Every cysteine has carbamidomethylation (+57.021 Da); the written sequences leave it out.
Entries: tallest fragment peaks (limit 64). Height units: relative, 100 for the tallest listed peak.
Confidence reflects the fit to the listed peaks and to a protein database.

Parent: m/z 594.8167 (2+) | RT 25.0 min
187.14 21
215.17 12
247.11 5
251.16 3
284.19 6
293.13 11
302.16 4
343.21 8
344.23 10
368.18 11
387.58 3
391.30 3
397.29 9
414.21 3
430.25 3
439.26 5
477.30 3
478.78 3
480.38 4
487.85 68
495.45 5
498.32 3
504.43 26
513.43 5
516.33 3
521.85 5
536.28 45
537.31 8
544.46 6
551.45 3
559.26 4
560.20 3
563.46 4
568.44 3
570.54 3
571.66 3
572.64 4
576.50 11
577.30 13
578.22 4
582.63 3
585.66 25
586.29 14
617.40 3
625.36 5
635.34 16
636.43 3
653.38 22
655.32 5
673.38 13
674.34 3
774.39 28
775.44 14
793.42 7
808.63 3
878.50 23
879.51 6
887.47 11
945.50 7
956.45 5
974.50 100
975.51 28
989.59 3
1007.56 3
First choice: TISITHPKEY
Conf.: 99%
PTMs: none
Chemical formula: C54H85N13O17
Theoretical neutral mass: 1187.6186 Da
Error: +0.2 ppm
Share of listed intensity explained: 76%
Backbone bonds with an ion: 8 of 9
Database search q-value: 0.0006
Protein's organism: Homo sapiens
Observed mass: 1187.619 Da
Stretches of unproven order: T1-I2
Labelled peaks:
187.14 a2
215.17 b2
284.19 b3-H2O
293.13 y2-H2O
302.16 b3
397.29 b4-H2O
439.26 y3
487.85 y8++
498.32 b5-H2O
504.43 b9++
516.33 b5
536.28 y4
537.31 y4 isotope
585.66 parent-H2O++
625.36 a6
635.34 b6-H2O
636.43 b6-H2O isotope
653.38 b6
655.32 y5-H2O
673.38 y5
674.34 y5 isotope
774.39 y6
775.44 y6 isotope
878.50 b8
879.51 b8 isotope
887.47 y7
956.45 y8-H2O
974.50 y8
975.51 y8 isotope
989.59 b9-H2O
1007.56 b9

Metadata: The sample comes from Homo sapiens. Experimental condition: method: Orbitrap Fusion Lumos, chymotrypsin digest, CID. The digesting enzyme was chymotrypsin. The data were collected using CID fragmentation. MS2 resolution: low (0.5 m/z tolerance).